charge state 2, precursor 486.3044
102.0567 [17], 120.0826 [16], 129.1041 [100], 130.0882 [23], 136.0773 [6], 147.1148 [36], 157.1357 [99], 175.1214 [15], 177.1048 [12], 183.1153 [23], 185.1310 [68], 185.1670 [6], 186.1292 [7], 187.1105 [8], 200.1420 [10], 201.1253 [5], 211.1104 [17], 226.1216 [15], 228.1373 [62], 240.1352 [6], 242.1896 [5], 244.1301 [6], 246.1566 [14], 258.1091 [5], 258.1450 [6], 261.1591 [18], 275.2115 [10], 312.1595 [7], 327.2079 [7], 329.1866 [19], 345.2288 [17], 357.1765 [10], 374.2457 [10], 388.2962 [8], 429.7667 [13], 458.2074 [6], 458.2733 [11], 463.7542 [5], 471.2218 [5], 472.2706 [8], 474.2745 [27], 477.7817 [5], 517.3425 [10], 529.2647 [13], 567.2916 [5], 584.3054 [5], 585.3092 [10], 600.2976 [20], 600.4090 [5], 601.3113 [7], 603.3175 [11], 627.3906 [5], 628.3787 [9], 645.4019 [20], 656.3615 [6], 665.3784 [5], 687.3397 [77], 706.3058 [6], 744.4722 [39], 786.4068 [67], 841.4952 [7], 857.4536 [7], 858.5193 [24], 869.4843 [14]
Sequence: LNVQELKK (prob. 99%)
Backbone bonds with an ion: 7 of 7
Protein: Amino acid ABC transporter ATP-binding protein (RAK27_02835, A0AAW9JVS6)
Residues: 4-11
Measured neutral mass: 970.594 Da
Order taken from the database: none
What each peak is: 102.0567 is E immonium, 129.1041 is y1-H2O, 130.0882 is y1-NH3, 147.1148 is y1, 200.1420 is a2, 211.1104 is b2-NH3, 228.1373 is b2, 275.2115 is y2, 327.2079 is b3, 388.2962 is y3, 517.3425 is y4, 627.3906 is y5-H2O, 628.3787 is y5-NH3, 645.4019 is y5, 744.4722 is y6, 841.4952 is y7-NH3, 858.5193 is y7

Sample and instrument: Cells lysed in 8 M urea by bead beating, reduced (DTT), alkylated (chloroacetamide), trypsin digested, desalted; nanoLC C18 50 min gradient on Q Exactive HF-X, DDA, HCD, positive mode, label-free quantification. The sample: material: bacterial cells; medium: meat simulation medium; time: exponential growth phase. The peptides result from digestion with trypsin. How were the spectra acquired? On Q Exactive HF-X, using HCD.